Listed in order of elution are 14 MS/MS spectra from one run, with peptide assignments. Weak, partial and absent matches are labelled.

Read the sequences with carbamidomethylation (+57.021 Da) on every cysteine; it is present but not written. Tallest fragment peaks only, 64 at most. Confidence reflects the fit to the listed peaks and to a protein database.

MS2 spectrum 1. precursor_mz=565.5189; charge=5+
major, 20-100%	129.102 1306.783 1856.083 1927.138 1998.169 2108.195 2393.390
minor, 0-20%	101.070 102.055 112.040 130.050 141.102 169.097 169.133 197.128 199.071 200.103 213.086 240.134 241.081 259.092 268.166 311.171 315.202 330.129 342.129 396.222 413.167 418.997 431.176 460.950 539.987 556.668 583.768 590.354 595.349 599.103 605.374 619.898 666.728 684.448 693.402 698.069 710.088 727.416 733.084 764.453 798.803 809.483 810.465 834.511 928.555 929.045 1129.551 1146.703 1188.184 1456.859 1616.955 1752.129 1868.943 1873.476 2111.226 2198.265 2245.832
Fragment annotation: {"315.202": "y3", "619.898": "y12 2+", "834.511": "y16 2+", "590.354": "y17 3+", "1856.083": "y18", "928.555": "y18 2+", "1927.138": "y19", "1998.169": "y20", "666.728": "y20 3+", "733.084": "y22 3+", "2393.390": "y24", "130.050": "b1", "259.092": "b2", "431.176": "b4", "129.102": "y1-H2O", "2108.195": "y21-H2O", "1188.184": "y24-H2O 2+", "241.081": "b2-H2O", "342.129": "b3-H2O", "413.167": "b4-H2O", "102.055": "a1", "141.102": "int(AP-CO)", "169.097": "int(AP)", "169.133": "int(PV-CO)", "197.128": "int(PV)", "200.103": "int(AQ)", "240.134": "int(PAA)", "268.166": "int(APV)", "311.171": "int(PAAA)", "396.222": "int(PVAQ)", "101.070": "imm Q"}
Plausible peptides: {"(+42.01)-SETAPVAQAASTATEKPAAAKKTKKPAK": 0.90}

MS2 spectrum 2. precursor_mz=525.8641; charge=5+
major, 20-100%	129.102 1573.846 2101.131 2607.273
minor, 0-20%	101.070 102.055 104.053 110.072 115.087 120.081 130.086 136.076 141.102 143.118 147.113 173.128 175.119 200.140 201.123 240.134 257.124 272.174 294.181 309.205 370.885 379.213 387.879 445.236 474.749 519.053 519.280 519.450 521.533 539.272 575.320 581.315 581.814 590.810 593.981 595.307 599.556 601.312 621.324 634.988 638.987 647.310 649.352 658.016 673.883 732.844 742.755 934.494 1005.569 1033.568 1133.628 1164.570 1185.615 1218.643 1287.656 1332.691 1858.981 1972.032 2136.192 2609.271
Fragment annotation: {"147.113": "y1", "294.181": "y2", "474.749": "y7 2+", "539.272": "y8 2+", "1164.570": "y9", "647.310": "y10 2+", "732.844": "y12 2+", "649.352": "b6", "934.494": "b8", "1033.568": "b9", "581.315": "b10 2+", "387.879": "b10 3+", "1218.643": "b11", "1332.691": "b12", "129.102": "y1-H2O", "130.086": "y1-NH3", "601.312": "b11-NH3 2+", "1005.569": "a9", "101.070": "imm Q", "102.055": "imm E", "110.072": "imm H", "120.081": "imm F", "136.076": "imm Y"}
Plausible peptides: {"GRAVQHREVQGNESETFRSYFK": 0.99}

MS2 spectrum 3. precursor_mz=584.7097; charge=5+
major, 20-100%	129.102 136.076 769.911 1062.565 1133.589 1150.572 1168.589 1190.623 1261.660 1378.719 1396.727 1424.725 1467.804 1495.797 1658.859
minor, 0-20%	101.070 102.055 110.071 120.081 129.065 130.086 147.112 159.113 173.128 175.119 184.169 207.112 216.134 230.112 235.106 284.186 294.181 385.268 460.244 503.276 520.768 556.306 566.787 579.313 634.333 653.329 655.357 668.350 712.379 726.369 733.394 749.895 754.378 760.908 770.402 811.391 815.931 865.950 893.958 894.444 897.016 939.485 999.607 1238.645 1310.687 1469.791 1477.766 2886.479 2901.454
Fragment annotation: {"175.119": "y1", "503.276": "y10 2+", "1062.565": "y11", "1190.623": "y13", "1261.660": "y14", "1424.725": "y15", "655.357": "b13 2+", "1396.727": "b14", "1495.797": "b15", "1658.859": "b16", "893.958": "b18 2+", "1378.719": "b14-H2O", "1467.804": "a15", "129.065": "int(AG)", "207.112": "int(YA-CO)", "230.112": "int(SAA)", "235.106": "int(YA)", "101.070": "imm Q", "136.076": "imm Y"}
Plausible peptides: {"TPSQRVRPASSAASVYAGAGGSGSRISVSR": 0.90}

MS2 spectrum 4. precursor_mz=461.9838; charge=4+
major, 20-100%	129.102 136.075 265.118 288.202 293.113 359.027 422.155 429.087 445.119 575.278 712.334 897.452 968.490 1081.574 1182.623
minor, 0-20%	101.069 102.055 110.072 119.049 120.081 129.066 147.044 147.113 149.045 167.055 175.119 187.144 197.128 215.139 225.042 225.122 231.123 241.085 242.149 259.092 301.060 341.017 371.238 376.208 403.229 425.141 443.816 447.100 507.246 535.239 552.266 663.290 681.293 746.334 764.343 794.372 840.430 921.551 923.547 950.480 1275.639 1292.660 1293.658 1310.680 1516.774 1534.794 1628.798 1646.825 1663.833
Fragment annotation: {"175.119": "y1", "288.202": "y2", "403.229": "y3", "575.278": "y5", "712.334": "y6", "840.430": "y7", "897.452": "y8", "968.490": "y9", "1081.574": "y10", "1182.623": "y11", "1310.680": "y12", "293.113": "b2", "422.155": "b3", "535.239": "b4", "764.343": "b6", "950.480": "y9-H2O", "1292.660": "y12-H2O", "1293.658": "y12-NH3", "1534.794": "y14-H2O", "1663.833": "y15-H2O", "746.334": "b6-H2O", "265.118": "a2", "507.246": "a4", "129.066": "int(AG)", "187.144": "int(TL-CO)", "197.128": "int(TL-H2O)", "215.139": "int(TL)", "242.149": "int(LQ)", "259.092": "int(EE)", "425.141": "int(HGDD)", "102.055": "imm E", "110.072": "imm H", "136.075": "imm Y"}
Plausible peptides: {"YEELQTLAGKHGDDLR": 0.99}

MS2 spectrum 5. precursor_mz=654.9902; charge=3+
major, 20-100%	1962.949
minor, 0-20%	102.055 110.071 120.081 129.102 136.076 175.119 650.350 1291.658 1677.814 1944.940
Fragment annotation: {"175.119": "y1", "1677.814": "y14", "102.055": "a1", "136.076": "imm Y"}
Plausible peptides: {"(+42.01)-SRGPEEVNRLTENTYR": 0.60}

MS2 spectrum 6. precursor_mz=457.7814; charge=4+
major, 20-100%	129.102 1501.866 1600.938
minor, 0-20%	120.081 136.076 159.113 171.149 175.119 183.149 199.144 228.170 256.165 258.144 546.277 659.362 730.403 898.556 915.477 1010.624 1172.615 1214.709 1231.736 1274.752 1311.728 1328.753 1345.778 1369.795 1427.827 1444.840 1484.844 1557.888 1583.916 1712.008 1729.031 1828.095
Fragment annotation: {"175.119": "y1", "1231.736": "y11", "1345.778": "y12", "1444.840": "y13", "1501.866": "y14", "1600.938": "y15", "1729.031": "y16", "228.170": "b2", "1010.624": "y9-NH3", "1214.709": "y11-NH3", "1328.753": "y12-NH3", "1427.827": "y13-NH3", "1484.844": "y14-NH3", "1583.916": "y15-NH3", "1712.008": "y16-NH3", "1828.095": "parent", "256.165": "int(VGV)", "120.081": "imm F"}
Plausible peptides: {"VKVGVNGFGRIGRLVTR": 0.90}

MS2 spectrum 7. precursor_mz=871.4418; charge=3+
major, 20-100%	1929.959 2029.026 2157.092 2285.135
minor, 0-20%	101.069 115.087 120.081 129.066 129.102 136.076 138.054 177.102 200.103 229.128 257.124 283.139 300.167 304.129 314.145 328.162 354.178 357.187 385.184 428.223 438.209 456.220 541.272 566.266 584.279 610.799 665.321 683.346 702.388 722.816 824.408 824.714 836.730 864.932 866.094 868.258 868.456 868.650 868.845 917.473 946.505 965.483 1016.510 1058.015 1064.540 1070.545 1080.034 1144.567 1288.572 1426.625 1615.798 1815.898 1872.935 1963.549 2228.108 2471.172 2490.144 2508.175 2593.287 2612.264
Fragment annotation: {"1615.798": "y16", "1815.898": "y18", "1872.935": "y19", "1929.959": "y20", "965.483": "y20 2+", "2029.026": "y21", "2157.092": "y22", "2228.108": "y23", "2285.135": "y24", "200.103": "b3", "257.124": "b4", "328.162": "b5", "385.184": "b6", "456.220": "b7", "584.279": "b8", "683.346": "b9", "438.209": "b7-H2O", "566.266": "b8-H2O", "115.087": "a2", "229.128": "a4", "300.167": "a5", "357.187": "a6", "428.223": "a7", "129.066": "int(AG)", "101.069": "imm Q", "120.081": "imm F"}
Plausible peptides: {"AAGGAGAQVGGSISSGSSASSVTVTRSFR": 0.90}

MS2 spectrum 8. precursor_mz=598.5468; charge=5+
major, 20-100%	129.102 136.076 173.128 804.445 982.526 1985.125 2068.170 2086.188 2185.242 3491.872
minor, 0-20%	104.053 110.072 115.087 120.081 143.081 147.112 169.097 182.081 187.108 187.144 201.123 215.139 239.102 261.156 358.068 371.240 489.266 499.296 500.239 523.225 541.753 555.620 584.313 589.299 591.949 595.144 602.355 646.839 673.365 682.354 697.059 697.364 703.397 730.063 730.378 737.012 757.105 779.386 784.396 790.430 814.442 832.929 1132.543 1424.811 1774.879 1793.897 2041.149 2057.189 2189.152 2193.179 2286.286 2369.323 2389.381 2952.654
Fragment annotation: {"147.112": "y1", "261.156": "y2", "489.266": "y4", "602.355": "y5", "703.397": "y6", "804.445": "y7", "673.365": "y13 2+", "143.081": "b2", "500.239": "b6", "1985.125": "b20", "2086.188": "b21", "2185.242": "b22", "2286.286": "b23", "129.102": "y1-H2O", "2068.170": "b21-H2O", "2369.323": "b24-H2O", "115.087": "a2", "595.144": "parent-NH3 5+"}
Plausible peptides: {"AAGKGDVPTKRPPVLRAGVNTVTTLVENK": 0.90}

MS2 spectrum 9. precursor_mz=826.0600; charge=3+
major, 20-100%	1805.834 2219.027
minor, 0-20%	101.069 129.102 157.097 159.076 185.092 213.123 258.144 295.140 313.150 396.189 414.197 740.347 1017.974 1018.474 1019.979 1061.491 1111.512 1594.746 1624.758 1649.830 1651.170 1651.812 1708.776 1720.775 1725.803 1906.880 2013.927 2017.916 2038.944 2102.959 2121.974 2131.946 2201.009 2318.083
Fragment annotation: {"1594.746": "y13", "1708.776": "y14", "1805.834": "y15", "1906.880": "y16", "1017.974": "y17 2+", "2121.974": "y18", "1061.491": "y18 2+", "2219.027": "y19", "2318.083": "y20", "159.076": "b2", "258.144": "b3", "740.347": "y12-H2O 2+", "2017.916": "y17-NH3", "2201.009": "y19-H2O", "129.102": "int(GV-CO)", "157.097": "int(GV)", "185.092": "int(PS)", "295.140": "int(PSQ-H2O)", "313.150": "int(PSQ)", "414.197": "int(PSQT)", "1018.474": "y17 2+ M+1"}
Plausible peptides: {"TGVPSQTPNPYANQRSMPRPDY": 0.90}

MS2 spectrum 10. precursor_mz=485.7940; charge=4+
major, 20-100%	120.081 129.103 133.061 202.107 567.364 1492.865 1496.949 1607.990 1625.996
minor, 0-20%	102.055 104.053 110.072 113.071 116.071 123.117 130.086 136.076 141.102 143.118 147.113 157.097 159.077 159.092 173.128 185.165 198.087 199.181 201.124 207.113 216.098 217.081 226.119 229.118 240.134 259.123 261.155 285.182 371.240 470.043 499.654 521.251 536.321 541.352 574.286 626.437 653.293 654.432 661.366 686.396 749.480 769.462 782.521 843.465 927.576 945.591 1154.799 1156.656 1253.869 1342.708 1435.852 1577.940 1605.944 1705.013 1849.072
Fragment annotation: {"147.113": "y1", "1154.799": "y10", "1253.869": "y11", "1496.949": "y14", "499.654": "y14 3+", "1625.996": "y15", "159.077": "b2", "216.098": "b3", "129.103": "y1-H2O", "130.086": "y1-NH3", "1607.990": "y15-H2O", "198.087": "b3-H2O", "102.055": "imm E"}
Plausible peptides: {"ASGVEGADVVKLLNKAIKK": 0.90}

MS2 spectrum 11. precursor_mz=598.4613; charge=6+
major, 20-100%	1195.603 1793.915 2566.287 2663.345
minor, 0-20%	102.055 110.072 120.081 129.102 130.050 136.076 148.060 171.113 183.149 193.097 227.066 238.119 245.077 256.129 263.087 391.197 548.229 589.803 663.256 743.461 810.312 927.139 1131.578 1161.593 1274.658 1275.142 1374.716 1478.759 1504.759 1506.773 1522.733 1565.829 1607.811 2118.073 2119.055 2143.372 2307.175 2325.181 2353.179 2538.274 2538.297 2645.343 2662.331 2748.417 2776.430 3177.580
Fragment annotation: {"148.060": "y1", "263.087": "y2", "810.312": "y7", "743.461": "b6", "1506.773": "b13", "1607.811": "b14", "2119.055": "b18", "2353.179": "b20", "2566.287": "b22", "2663.345": "b23", "2776.430": "b24", "130.050": "y1-H2O", "245.077": "y2-H2O", "1274.658": "b22-H2O 2+", "1275.142": "b22-NH3 2+", "2645.343": "b23-H2O", "1478.759": "b26-H2O 2+", "3177.580": "b28-NH3", "2325.181": "a20", "2538.297": "a22", "2748.417": "a24", "238.119": "int(PTG-H2O)", "256.129": "int(PTG)", "102.055": "imm E", "110.072": "imm H", "120.081": "imm F", "136.076": "imm Y"}
Plausible peptides: {"IRTKPFPWGDGNHTLFHNPHVNPLPTGYEDE": 0.90}

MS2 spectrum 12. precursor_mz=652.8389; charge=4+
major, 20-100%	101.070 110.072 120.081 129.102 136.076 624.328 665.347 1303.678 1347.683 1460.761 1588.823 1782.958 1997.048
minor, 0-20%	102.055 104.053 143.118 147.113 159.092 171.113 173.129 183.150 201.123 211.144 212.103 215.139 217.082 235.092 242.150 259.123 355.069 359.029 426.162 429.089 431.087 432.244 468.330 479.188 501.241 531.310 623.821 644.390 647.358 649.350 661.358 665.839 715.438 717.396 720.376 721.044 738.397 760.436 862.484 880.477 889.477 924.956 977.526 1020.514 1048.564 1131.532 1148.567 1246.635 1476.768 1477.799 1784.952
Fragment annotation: {"147.113": "y1", "647.358": "y5", "760.436": "y6", "889.477": "y7", "1020.514": "y8", "1148.567": "y9", "501.241": "b5", "1246.635": "b12", "623.821": "b12 2+", "1347.683": "b13", "1460.761": "b14", "1588.823": "b15", "924.956": "b17 2+", "129.102": "y1-H2O", "101.070": "imm Q", "102.055": "imm E", "104.053": "imm M", "110.072": "imm H"}
Plausible peptides: {"RTAGDHPGRAVQTLQMELQQIMK": 0.90}

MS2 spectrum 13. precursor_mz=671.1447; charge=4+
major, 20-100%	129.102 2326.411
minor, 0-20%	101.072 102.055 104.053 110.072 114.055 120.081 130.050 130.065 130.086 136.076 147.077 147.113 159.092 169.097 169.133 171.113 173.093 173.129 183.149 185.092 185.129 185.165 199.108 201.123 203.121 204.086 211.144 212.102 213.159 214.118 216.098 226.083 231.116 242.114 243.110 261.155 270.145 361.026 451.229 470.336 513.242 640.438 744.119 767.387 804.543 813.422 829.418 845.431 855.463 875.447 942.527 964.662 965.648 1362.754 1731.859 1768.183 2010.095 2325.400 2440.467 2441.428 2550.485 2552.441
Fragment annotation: {"147.113": "y1", "470.336": "y4", "640.438": "y6", "964.662": "y9", "1768.183": "y16", "2326.411": "y21", "2440.467": "y22", "114.055": "b1", "242.114": "b2", "129.102": "y1-H2O", "130.086": "y1-NH3", "2550.485": "y23-H2O", "214.118": "a2", "101.072": "imm Q", "102.055": "imm E", "104.053": "imm M"}
Plausible peptides: {"(+42.01)-AQNPSNMEPLRKPLVPVKGIPLIK": 0.90}

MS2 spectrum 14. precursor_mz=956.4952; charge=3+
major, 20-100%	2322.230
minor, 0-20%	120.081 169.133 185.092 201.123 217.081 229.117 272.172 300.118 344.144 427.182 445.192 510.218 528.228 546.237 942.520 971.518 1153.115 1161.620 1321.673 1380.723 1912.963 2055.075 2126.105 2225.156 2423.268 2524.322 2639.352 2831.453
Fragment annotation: {"272.172": "y2", "1380.723": "y11", "2055.075": "y17", "2126.105": "y18", "2225.156": "y19", "2322.230": "y20", "1161.620": "y20 2+", "2423.268": "y21", "2524.322": "y22", "2639.352": "y23", "229.117": "b2", "344.144": "b3", "445.192": "b4", "546.237": "b5", "1153.115": "y20-NH3 2+", "427.182": "b4-H2O", "528.228": "b5-H2O", "201.123": "a2", "185.092": "int(PS)", "217.081": "int(DT)", "120.081": "imm F"}
Plausible peptides: {"DIDTTPVANTFGRVPPSYQLYFIPR": 0.90}

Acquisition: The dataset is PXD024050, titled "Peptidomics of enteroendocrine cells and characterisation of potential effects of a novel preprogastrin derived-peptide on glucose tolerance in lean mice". Biological source: Mus musculus. FACS-sorted cells or tissue homogenised in 6 M guanidine HCl, 80% acetonitrile precipitation, HLB µElution SPE, reduction and alkylation; nano-flow LC-MS/MS on Q Exactive Plus, data-dependent acquisition, PEAKS identification. Enzymatic digestion was performed using trypsin.